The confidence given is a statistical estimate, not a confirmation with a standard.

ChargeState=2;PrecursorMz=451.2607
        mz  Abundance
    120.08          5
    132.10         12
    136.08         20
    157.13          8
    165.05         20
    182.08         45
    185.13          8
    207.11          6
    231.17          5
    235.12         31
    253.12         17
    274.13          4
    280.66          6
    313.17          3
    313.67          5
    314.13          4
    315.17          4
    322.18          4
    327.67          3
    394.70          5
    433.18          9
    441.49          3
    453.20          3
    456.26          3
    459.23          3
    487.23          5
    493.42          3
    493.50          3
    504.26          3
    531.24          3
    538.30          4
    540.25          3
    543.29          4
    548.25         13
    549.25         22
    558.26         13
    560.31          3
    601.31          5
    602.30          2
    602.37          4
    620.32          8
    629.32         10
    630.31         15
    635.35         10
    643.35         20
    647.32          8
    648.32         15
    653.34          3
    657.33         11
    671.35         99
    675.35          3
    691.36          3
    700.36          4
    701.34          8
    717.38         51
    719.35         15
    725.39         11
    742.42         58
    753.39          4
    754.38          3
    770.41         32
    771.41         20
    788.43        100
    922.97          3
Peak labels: 132.10: y1 +L, 231.17: y2 +V, 717.38: y6, 788.43: y7 +A, 185.13: b2 +IA, 456.26: b4 +DR, 543.29: b5 +S, 671.35: b6 +Q, 770.41: b7 +V, 700.36: y6-NH3, 771.41: y7-NH3, 653.34: b6-H2O, 327.67: b6-NH3^2, 753.39: b7-NH3, 157.13: a2, 643.35: a6, 742.42: a7, 487.23: internal DRSQ
Possible identities:
1. IADRSQVL - firm
PTMs: none
Chemical formula: C38H68N12O13
Precursor error: +4.4 ppm
Bonds covered: 6 of 7
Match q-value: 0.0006
Source protein: Phosphatidylinositol transfer protein alpha isoform (PITPNA, Q00169)
Neutral mass: 900.507 Da

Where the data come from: Species of origin: Homo sapiens. Sample conditions: strain: C1R.B*35:01; material: B-lymphoblastoid cells; genotype: transfected with HLA-B*35:01; treatment: uninfected; extract: HLA class I peptides immunopurified with W6/32 antibody; fraction: pool 1. A protease was not used on the sample before the peptides were measured. Instrument used: Q Exactive.